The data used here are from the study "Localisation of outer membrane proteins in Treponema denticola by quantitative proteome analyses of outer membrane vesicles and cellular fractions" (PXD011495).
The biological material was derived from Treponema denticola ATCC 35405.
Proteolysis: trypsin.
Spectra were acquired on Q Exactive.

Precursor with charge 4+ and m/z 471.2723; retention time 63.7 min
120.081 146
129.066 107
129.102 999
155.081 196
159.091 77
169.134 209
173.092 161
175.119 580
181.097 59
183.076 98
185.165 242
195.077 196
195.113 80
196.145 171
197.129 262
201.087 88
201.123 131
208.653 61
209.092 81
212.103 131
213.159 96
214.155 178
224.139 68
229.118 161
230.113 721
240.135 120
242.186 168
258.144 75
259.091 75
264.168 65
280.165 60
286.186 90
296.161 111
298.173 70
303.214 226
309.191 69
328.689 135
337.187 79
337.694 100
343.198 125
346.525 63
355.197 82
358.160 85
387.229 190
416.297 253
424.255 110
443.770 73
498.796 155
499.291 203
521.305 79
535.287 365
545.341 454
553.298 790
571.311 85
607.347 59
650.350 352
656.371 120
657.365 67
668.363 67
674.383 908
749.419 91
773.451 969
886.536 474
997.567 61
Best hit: EALKEPVTQIVEEIKR, 99%
Elemental formula: C83H144N22O27 | Precursor error: +1.6 ppm | Intensity explained: 75% | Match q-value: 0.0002 | Source protein: Cell shape-determining protein MreB (mreB, Q73N07) | Order not shown by the fragments: E1-A2, L3-E5, V7-Q9
Annotated peaks:
120.081 146 ?
129.066 107 ?
129.102 999 ?
155.081 196 ?
159.091 77 ?
169.134 209 int. PV-CO
173.092 161 a2
175.119 580 y1
181.097 59 ?
183.076 98 b2-H2O
185.165 242 int. IV-CO
195.077 196 ?
195.113 80 ?
196.145 171 ?
197.129 262 int. PV
201.087 88 b2
201.123 131 int. VT
208.653 61 y3 2+
209.092 81 ?
212.103 131 int. TQ-H2O
213.159 96 int. IV
214.155 178 ?
224.139 68 ?
229.118 161 int. VE
230.113 721 int. TQ
240.135 120 int. KE-H2O
242.186 168 int. LK
258.144 75 int. KE
259.091 75 int. EE
264.168 65 y4-H2O 2+
280.165 60 ?
286.186 90 y2-NH3
296.161 111 b3-H2O
298.173 70 ?
303.214 226 y2
309.191 69 ?
328.689 135 y5-H2O 2+
337.187 79 int. KEP-H2O
337.694 100 y5 2+
343.198 125 int. TQI
346.525 63 ?
355.197 82 int. KEP
358.160 85 int. VEE
387.229 190 y6 2+
416.297 253 y3
424.255 110 b4-H2O
443.770 73 y7 2+
498.796 155 y8-H2O 2+
499.291 203 y8-NH3 2+
521.305 79 ?
535.287 365 ?
545.341 454 y4
553.298 790 b5-H2O
571.311 85 b5
607.347 59 ?
650.350 352 b6-H2O
656.371 120 y5-H2O
657.365 67 ?
668.363 67 b6
674.383 908 y5
749.419 91 b7-H2O
773.451 969 y6
886.536 474 y7
997.567 61 y8-NH3